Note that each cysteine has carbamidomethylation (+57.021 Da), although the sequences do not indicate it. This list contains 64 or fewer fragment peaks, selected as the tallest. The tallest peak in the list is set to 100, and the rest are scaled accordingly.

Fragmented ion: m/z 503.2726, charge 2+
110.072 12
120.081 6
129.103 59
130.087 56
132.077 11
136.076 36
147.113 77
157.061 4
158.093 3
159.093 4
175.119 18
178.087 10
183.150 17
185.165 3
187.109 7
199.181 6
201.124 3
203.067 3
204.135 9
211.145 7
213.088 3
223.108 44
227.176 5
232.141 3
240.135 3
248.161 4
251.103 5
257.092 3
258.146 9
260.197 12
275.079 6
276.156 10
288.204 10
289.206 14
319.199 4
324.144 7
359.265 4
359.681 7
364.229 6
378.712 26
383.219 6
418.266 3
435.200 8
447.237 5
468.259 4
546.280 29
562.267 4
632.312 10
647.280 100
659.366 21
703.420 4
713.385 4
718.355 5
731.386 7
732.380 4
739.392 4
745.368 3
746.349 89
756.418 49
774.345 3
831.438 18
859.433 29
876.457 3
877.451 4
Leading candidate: YDRPDVIK, very strong, 98%
PTMs: none; Formula: C45H72N12O14; Theoretical neutral mass: 1004.5291 Da; Intensity explained: 55%; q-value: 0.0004
Matched peaks: 129.103: y1-H2O | 130.087: y1-NH3 | 136.076: Y immonium | 147.113: y1 | 213.088: internal PD | 251.103: a2 | 260.197: y2 | 324.144: b5^2 | 359.265: y3 | 364.229: y6^2 | 435.200: b3 | 468.259: internal RPDV | 647.280: b5 | 718.355: a6 | 746.349: b6 | 831.438: a7 | 859.433: b7
Likely interfering peptide: SYPLYHAR, charge 2, m/z 503.76; its peaks: 175.119: y1 | 383.219: y3 | 546.280: y4 | 659.366: y5 | 756.418: y6

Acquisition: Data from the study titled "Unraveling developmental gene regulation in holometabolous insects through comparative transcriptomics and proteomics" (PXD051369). The biological source of the sample is Bombyx mori. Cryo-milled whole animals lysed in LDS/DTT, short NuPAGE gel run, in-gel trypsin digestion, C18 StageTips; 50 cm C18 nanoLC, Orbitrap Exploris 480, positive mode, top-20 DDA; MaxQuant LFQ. Sample conditions: material: whole animal; time: pupa, day 3 post-pupation; stage: pupa. Peptides were produced with trypsin as the protease. MS/MS on Orbitrap Exploris 480, fragmentation by HCD.